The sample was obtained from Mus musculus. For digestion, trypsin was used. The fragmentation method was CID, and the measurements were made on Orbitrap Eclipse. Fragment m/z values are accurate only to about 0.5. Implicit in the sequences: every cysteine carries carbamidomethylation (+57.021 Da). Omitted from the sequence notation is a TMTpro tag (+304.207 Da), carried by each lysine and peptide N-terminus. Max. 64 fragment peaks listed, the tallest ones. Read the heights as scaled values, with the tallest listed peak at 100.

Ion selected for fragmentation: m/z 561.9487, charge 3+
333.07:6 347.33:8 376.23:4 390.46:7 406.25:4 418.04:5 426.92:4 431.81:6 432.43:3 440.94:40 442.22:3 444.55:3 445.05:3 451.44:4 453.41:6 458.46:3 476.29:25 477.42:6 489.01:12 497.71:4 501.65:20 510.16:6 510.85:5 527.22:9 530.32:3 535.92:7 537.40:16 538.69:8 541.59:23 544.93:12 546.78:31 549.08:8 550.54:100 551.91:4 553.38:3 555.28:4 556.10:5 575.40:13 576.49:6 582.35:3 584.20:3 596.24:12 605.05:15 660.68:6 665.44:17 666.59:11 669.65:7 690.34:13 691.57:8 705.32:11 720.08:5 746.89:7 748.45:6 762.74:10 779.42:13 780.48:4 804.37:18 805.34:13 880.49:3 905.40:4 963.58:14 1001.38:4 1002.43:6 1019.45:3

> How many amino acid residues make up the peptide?
It has 12 residues.

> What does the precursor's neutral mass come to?
A neutral mass of 1682.824 Da follows from (m/z − 1.00728) × 3.

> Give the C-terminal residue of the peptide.
Arginine (R).

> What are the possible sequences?
#1 TMQNTNDVETAR, probability 99%

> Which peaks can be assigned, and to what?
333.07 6 unknown
347.33 8 y3
376.23 4 unknown
390.46 7 unknown
406.25 4 b1
418.04 5 unknown
426.92 4 unknown
431.81 6 unknown
432.43 3 unknown
440.94 40 b5^2
442.22 3 unknown
444.55 3 unknown
445.05 3 unknown
451.44 4 unknown
453.41 6 y8^2
458.46 3 unknown
476.29 25 y4
477.42 6 y4 M+1
489.01 12 b6-18^2
497.71 4 unknown
501.65 20 unknown
510.16 6 unknown
510.85 5 unknown
527.22 9 unknown
530.32 3 unknown
535.92 7 unknown
537.40 16 b2
538.69 8 unknown
541.59 23 unknown
544.93 12 unknown
546.78 31 unknown
549.08 8 unknown
550.54 100 unknown
551.91 4 unknown
553.38 3 unknown
555.28 4 b7^2
556.10 5 unknown
575.40 13 y5
576.49 6 y5 M+1
582.35 3 unknown
584.20 3 unknown
596.24 12 unknown
605.05 15 b8^2
660.68 6 unknown
665.44 17 b3
666.59 11 unknown
669.65 7 unknown
690.34 13 y6
691.57 8 unknown
705.32 11 unknown
720.08 5 unknown
746.89 7 unknown
748.45 6 unknown
762.74 10 unknown
779.42 13 b4
780.48 4 b4 M+1
804.37 18 y7
805.34 13 unknown
880.49 3 b5
905.40 4 y8
963.58 14 unknown
1001.38 4 unknown
1002.43 6 unknown
1019.45 3 y9

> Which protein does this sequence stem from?
Catenin beta-1 (Ctnnb1, Q02248), residues 201 to 212.

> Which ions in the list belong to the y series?
y3, y4, y5, y6, y7, y8 and y9.

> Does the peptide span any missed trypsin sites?
The peptide contains none.